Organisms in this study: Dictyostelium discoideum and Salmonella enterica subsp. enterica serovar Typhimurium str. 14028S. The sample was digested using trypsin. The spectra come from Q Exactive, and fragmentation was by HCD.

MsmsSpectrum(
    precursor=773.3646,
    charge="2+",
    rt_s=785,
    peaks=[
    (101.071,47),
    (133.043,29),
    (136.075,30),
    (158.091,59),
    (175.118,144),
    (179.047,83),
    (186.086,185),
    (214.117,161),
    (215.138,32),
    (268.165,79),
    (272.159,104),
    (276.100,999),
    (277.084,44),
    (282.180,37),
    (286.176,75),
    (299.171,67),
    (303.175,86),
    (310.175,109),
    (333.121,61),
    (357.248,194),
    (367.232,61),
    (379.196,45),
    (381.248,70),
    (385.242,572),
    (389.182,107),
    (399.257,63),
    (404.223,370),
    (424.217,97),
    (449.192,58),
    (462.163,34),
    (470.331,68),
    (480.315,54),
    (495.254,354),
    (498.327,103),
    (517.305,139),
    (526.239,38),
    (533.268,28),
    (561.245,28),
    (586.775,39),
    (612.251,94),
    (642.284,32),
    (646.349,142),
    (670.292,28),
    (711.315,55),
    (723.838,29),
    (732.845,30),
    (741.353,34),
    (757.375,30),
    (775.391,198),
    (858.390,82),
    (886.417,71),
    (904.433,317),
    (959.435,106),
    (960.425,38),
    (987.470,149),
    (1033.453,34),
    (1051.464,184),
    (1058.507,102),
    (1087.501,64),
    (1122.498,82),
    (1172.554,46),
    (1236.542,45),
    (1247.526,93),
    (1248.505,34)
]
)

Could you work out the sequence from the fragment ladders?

A neutral mass of 1544.715 Da follows from the precursor at m/z 773.3646 with charge 2+.

y series (read from the C-terminus; start 19.018, water plus a proton):
y1 175.118: +156.100 = R
y2 303.175: +128.057 = Q
y3 404.223: +101.048 = T
y4 517.305: +113.082 = L/I
y5 646.349: +129.044 = E
y6 775.391: +129.042 = E
y7 904.433: +129.042 = E
y8 1051.464: +147.031 = M(+15.99)
y9 1122.498: +71.034 = A
y10 1236.542: +114.044 = N
From the last y ion to the whole peptide (MH+): 309.18 = a gap that this step does not resolve

b ions: N-terminus first, starting mass one proton (1.007):
b? 310.175: +309.168 = a gap that this step does not resolve
b? 424.217: +114.042 = N
b? 495.254: +71.037 = A
b? 642.284: +147.030 = M(+15.99)

Result: (309.168 Da)NAM(+15.99)EEELTQR, incomplete where a mass is shown. Leu and Ile weigh the same, so both are written L.

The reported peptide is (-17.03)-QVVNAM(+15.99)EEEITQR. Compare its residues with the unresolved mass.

309.168: (-17.03)-QVV, 309.169 by calculation
Whole peptide: calculated 1544.714 Da, measured 1544.715.

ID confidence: very strong
Matched peaks: immonium Q (101.071) | y1-NH3 (158.091) | y1 (175.118) | a3 (282.180) | y2 (303.175) | b3 (310.175) | internal NAM(+15.99) (333.121) | y6-H2O^2 (379.196) | y3 (404.223) | b4 (424.217) | internal NAM(+15.99)E (462.163) | b5 (495.254) | y4 (517.305) | y8^2 (526.239) | b6 (642.284) | y5 (646.349) | y6-H2O (757.375) | y6 (775.391) | y7-H2O (886.417) | y7 (904.433) | y8-CH4SO (987.470) | y8-H2O (1033.453) | y8 (1051.464) | y9-CH4SO (1058.507) | y9 (1122.498) | y10-CH4SO (1172.554) | y10 (1236.542)